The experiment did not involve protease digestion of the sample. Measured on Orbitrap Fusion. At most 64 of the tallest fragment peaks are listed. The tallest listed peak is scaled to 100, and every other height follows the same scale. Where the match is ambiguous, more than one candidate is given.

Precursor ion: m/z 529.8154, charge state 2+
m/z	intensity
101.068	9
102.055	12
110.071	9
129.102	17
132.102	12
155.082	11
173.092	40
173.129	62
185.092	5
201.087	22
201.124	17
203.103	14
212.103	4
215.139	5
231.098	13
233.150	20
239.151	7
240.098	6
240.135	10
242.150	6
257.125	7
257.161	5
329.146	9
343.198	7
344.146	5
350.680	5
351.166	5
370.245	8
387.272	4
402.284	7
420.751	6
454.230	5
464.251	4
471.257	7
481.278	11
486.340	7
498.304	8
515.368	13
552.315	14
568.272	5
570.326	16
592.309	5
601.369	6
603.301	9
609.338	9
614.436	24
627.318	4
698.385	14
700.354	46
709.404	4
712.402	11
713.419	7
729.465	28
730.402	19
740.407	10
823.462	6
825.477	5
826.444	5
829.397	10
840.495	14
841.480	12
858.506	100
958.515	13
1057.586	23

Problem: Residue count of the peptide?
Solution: Its length is 9 residues.

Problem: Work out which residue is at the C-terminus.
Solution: The residue is lysine (K).

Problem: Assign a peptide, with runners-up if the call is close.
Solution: TVEDVIVRK
Confidence in the match: 99%

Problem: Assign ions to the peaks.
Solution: 102.055 [imm E] | 129.102 [y(1)-H2O] | 173.129 [a(2)] | 201.124 [b(2)] | 344.146 [int. VED] | 402.284 [y(3)] | 420.751 [y(7)-H2O++] | 515.368 [y(4)] | 614.436 [y(5)] | 729.465 [y(6)] | 840.495 [y(7)-H2O] | 841.480 [y(7)-NH3] | 858.506 [y(7)]
Probable second peptide in the scan: AEQKLQQTL (2+, m/z 529.80): 132.102 [y(1)] | 201.087 [b(2)] | 233.150 [y(2)] | 329.146 [b(3)] | 570.326 [b(5)] | 698.385 [b(6)] | 826.444 [b(7)]